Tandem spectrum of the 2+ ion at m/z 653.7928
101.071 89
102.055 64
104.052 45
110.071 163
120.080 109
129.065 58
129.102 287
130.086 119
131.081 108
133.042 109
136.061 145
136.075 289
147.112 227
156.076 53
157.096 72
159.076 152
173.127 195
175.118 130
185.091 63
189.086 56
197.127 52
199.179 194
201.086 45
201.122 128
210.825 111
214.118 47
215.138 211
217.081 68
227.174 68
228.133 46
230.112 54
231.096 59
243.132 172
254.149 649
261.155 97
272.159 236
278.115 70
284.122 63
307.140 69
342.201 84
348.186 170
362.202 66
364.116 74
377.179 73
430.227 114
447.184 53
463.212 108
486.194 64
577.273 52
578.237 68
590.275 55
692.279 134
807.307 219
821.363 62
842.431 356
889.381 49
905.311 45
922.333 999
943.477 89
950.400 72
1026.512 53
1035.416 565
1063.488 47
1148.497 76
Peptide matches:
- ASLLDDNDDSNK, probability 99%
Modifications: none | Monoisotopic mass: 1305.5685 Da | Explained intensity: 56% | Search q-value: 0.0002 | Neutral mass: 1305.571 Da
Explained peaks:
101.071 89 none
102.055 64 none
104.052 45 none
110.071 163 none
120.080 109 none
129.065 58 none
129.102 287 y1-H2O
130.086 119 y1-NH3
131.081 108 a2
133.042 109 none
136.061 145 none
136.075 289 none
147.112 227 y1
156.076 53 none
157.096 72 none
159.076 152 b2
173.127 195 int. SL-CO
175.118 130 none
185.091 63 none
189.086 56 none
197.127 52 none
199.179 194 int. LL-CO
201.086 45 none
201.122 128 int. SL
210.825 111 none
214.118 47 none
215.138 211 none
217.081 68 none
227.174 68 int. LL
228.133 46 none
230.112 54 none
231.096 59 none
243.132 172 none
254.149 649 b3-H2O
261.155 97 y2
272.159 236 b3
278.115 70 none
284.122 63 none
307.140 69 none
342.201 84 int. LLD
348.186 170 y3
362.202 66 none
364.116 74 none
377.179 73 none
430.227 114 none
447.184 53 none
463.212 108 y4
486.194 64 none
577.273 52 none
578.237 68 y5
590.275 55 none
692.279 134 y6
807.307 219 y7
821.363 62 none
842.431 356 none
889.381 49 none
905.311 45 y8-NH3
922.333 999 y8
943.477 89 none
950.400 72 none
1026.512 53 none
1035.416 565 y9
1063.488 47 none
1148.497 76 y10

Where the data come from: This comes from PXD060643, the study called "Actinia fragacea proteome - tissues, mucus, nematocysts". The sample comes from Actinia fragacea. Experimental condition: extract: SDT buffer protein extract, trypsin digest. Proteolysis: trypsin. Analysis was carried out on Q Exactive HF.